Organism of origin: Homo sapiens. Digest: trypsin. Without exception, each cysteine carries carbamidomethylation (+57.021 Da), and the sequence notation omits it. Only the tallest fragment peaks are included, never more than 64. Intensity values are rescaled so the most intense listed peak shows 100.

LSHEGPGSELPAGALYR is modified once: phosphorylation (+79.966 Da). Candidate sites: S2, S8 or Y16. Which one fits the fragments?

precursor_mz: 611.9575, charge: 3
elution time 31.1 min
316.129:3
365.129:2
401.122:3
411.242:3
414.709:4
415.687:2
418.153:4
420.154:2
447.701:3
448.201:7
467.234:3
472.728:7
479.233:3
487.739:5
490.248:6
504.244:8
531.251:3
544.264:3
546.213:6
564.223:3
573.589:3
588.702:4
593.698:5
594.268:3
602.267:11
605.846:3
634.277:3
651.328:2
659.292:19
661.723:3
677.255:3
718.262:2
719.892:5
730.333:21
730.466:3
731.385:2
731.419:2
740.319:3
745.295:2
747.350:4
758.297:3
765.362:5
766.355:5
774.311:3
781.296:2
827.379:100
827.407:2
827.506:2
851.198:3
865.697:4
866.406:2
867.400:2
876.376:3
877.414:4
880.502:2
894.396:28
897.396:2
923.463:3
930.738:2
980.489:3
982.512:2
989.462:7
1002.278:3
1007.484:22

The site turns out to be Y16: LSHEGPGSELPAGALY(ph)R. The signal assigned to y7 at 827.379, b9 at 894.396 and b10 at 1007.484 is compatible with Y16 and not with S8. For y7 at 827.379, b9 at 894.396 and b10 at 1007.484, Y16 gives a match and placement on S2 gives none.

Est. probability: 0.99
Fragment annotation: y2-NH3 (401.122), y2 (418.153), b9 2+ (447.701), b4 (467.234), b10 2+ (504.244), y4 (602.267), y5 (659.292), y6 (730.333), y14-NH3 2+ (740.319), b8-H2O (747.350), b8 (765.362), y7 (827.379), a9 (866.406), b9-H2O (876.376), b9 (894.396), b10-H2O (989.462), b10 (1007.484)